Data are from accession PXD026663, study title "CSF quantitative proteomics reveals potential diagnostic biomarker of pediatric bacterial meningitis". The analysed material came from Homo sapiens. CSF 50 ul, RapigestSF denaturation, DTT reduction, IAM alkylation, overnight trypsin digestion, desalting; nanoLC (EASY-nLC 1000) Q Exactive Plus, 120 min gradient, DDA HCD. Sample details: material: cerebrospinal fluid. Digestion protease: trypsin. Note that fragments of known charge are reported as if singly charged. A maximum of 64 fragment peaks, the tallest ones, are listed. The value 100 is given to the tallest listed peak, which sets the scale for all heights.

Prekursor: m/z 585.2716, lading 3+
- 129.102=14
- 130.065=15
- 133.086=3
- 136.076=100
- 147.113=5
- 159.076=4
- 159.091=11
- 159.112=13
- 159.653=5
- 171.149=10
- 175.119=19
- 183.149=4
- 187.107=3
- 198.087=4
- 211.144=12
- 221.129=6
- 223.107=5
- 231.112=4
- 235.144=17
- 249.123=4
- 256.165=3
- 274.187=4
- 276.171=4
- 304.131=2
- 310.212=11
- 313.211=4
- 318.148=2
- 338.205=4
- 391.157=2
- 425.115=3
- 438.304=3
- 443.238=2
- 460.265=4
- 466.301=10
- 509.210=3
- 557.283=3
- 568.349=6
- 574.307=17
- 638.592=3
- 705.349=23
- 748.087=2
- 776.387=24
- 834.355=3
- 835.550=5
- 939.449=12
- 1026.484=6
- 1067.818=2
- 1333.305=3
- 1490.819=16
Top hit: ASGYTFTSYAMNWVR (99%)
Modified residues: none; Chemical formula: C80H112N20O23S; Calculated monoisotopic mass: 1752.7930 Da; Explained intensity: 56%; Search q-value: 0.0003; Measured neutral mass: 1752.793 Da; Stretches of unproven order: A1-S2, G3-T7
Peak assignments:
136.076: Imm-Y
159.076: b2
159.091: Imm-W
175.119: y1
198.087: b3-H2O
221.129: int TF-CO
231.112: int TF-H2O
249.123: int TF
274.187: y2
443.238: y3-NH3
460.265: y3
557.283: y4-NH3
574.307: y4
705.349: y5
776.387: y6
939.449: y7
1026.484: y8